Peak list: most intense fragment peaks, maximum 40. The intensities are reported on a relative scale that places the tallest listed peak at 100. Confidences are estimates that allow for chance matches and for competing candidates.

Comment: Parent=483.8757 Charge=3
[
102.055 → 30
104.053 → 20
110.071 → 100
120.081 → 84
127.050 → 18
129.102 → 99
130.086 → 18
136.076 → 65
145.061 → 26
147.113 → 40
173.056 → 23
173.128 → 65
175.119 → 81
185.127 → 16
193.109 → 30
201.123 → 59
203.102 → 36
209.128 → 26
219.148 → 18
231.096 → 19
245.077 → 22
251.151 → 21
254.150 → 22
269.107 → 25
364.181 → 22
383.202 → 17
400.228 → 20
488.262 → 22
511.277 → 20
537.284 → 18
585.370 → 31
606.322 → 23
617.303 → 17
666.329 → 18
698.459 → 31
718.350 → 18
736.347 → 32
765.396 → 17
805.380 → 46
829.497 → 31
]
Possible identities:
- DGDEDISTEFGHK [0.99]
PTMs: none; Formula: C60H88N16O26; Theoretical neutral mass: 1448.6056 Da; Precursor error: -0.2 ppm; Backbone bonds with an ion: 6 of 12; Source protein: Histidine-rich calcium binding protein (Hrc, Q80W59); Taxon: Rattus norvegicus; Neutral mass: 1448.605 Da; Residues whose order the peaks leave open: D1-G2, D3-I6, F10-H12
Ions assigned:
147.113	y1+
488.262	y4+
617.303	y5+
718.350	y6+
805.380	y7+
173.056	b2+
129.102	y1-H2O+
130.086	y1-NH3+
145.061	a2+
102.055	E immonium
110.071	H immonium
120.081	F immonium

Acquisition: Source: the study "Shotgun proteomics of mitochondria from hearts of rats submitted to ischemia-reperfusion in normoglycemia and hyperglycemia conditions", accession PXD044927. The origin of the sample is Rattus norvegicus. Recorded for this sample: material: cardiac mitochondria; treatment: ex vivo ischemia-reperfusion; medium: hyperglycemic Krebs-Henseleit buffer. The proteins were cleaved with trypsin. Measurements were performed with Q Exactive HF as the instrument.